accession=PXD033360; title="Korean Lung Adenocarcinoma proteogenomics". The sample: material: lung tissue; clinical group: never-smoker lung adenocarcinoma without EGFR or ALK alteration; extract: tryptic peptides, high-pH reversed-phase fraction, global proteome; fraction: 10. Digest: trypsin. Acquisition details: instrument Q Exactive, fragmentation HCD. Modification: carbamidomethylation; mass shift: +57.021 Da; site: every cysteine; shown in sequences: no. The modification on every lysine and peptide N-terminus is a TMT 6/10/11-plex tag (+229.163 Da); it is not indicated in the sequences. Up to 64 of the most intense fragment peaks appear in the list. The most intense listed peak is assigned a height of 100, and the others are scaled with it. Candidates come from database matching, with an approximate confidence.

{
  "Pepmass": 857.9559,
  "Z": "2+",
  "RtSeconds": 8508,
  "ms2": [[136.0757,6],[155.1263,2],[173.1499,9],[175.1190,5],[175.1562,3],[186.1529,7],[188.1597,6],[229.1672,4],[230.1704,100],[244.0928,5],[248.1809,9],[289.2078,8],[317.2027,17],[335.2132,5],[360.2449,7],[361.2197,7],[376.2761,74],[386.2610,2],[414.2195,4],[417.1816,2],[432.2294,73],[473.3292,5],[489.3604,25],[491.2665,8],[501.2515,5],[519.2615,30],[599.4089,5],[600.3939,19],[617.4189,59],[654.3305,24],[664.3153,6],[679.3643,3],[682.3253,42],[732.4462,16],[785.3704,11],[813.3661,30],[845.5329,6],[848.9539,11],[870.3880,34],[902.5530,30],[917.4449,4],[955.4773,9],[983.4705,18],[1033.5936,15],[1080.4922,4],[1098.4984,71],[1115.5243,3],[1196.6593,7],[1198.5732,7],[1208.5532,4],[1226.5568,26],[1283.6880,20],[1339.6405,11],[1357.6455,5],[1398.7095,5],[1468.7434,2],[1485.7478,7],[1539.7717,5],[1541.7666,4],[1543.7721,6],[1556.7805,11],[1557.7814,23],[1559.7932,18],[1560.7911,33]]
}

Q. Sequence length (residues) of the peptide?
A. Length: 11 residues.

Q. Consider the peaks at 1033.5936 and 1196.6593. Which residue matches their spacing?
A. With a residue mass of 163.0633, tyrosine (Y) matches the gap of 163.0657.

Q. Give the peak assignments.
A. {"y1": 376.2761, "y2": 489.3604, "y3": 617.4189, "y4": 732.4462, "y5": 845.5329, "y6": 902.5530, "y7": 1033.5936, "y8": 1196.6593, "y9": 1283.6880, "y10": 1398.7095, "b1": 317.2027, "b2": 432.2294, "b3": 519.2615, "b4": 682.3253, "b5": 813.3661, "b6": 870.3880, "b7": 983.4705, "b8": 1098.4984, "b9": 1226.5568, "b10": 1339.6405, "y3-H2O": 599.4089, "y3-NH3": 600.3939, "b2-H2O": 414.2195, "b3-H2O": 501.2515, "b4-H2O": 664.3153, "b8-H2O": 1080.4922, "b9-H2O": 1208.5532, "a1": 289.2078, "a3": 491.2665, "a4": 654.3305, "a5": 785.3704, "a7": 955.4773, "precursor-H2O 2+": 848.9539, "int(DQ)": 244.0928, "int(MGLD)": 417.1816, "Y immonium": 136.0757, "cleaved tag": 230.1704}

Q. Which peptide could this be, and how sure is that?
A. SDSYMGLDQIK 0.99

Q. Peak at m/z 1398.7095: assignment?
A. The peak at m/z 1398.7095 belongs to y10, i.e. the last 10 residues (DSYMGLDQIK), charge 1+.